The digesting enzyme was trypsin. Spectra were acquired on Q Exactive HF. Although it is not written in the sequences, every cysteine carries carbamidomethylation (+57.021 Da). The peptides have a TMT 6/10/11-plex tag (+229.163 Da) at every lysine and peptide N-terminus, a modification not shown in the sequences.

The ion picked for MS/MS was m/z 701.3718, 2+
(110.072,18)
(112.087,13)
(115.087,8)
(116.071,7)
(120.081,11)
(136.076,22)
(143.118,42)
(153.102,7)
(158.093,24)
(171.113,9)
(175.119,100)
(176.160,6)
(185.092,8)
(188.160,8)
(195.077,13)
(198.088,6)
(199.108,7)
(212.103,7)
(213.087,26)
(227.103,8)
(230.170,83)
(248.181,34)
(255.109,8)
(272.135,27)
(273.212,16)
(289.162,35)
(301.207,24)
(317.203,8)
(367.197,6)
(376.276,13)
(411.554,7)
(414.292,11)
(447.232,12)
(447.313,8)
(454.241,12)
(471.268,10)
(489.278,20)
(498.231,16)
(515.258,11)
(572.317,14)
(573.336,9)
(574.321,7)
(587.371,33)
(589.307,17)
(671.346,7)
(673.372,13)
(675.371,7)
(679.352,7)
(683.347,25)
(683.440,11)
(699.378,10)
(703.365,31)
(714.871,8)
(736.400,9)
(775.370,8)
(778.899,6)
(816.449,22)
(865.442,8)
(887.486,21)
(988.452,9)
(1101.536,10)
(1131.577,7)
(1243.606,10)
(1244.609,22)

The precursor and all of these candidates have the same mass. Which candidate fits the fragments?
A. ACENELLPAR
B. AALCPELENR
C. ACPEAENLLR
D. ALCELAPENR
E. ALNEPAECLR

D, sequence ALCELAPENR.

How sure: near certain
Fragment annotation:
ion	m/z
imm(R-NH3)	112.087
y1-NH3	158.093
y1	175.119
intact tag	230.170
y2-NH3	272.135
a1	273.212
y2	289.162
b1	301.207
b2	414.292
y4-NH3	498.231
y4	515.258
b3	574.321
a4	675.371
y6	699.378
b4	703.365
b5	816.449
b6	887.486
y8	988.452
y9	1101.536